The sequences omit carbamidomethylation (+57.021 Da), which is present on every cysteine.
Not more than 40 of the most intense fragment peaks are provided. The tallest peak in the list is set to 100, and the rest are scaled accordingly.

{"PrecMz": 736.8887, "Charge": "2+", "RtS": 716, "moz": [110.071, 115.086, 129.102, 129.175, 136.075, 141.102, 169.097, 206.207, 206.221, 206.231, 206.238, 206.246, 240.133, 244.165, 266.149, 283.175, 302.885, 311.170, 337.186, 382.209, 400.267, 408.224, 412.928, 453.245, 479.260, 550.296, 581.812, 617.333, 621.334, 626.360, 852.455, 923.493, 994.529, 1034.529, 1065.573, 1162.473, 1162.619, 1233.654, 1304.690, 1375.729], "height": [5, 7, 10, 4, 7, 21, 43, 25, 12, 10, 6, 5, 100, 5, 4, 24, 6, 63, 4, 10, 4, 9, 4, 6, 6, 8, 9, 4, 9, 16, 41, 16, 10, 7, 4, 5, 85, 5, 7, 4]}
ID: PAAAPAAAPEPERPK
Estimated probability: 0.90
Molecular formula: C65H105N19O20
Matched intensity: 81%
Bond coverage: 11 of 14
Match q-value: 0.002
Cleavage: one end was not made by the enzyme
Peak assignments:
* 129.102 = y1-H2O
* 141.102 = a2
* 169.097 = b2
* 240.133 = b3
* 244.165 = y2
* 283.175 = a4
* 311.170 = b4
* 400.267 = y3
* 408.224 = b5
* 453.245 = y8-H2O++
* 479.260 = b6
* 550.296 = b7
* 581.812 = y11++
* 617.333 = y12++
* 621.334 = b8
* 626.360 = y5
* 852.455 = y7
* 923.493 = y8
* 994.529 = y9
* 1065.573 = y10
* 1162.619 = y11
* 1233.654 = y12
* 1304.690 = y13
* 1375.729 = y14

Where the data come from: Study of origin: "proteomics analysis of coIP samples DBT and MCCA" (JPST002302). The sample under study is from Mus musculus. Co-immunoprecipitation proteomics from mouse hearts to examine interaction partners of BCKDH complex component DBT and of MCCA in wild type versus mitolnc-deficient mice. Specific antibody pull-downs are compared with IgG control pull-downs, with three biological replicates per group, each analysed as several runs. Experimental condition: genotype: wild type; treatment: anti-MCCA antibody pull-down. Digest: trypsin. Fragmentation: HCD; instrument: Q Exactive.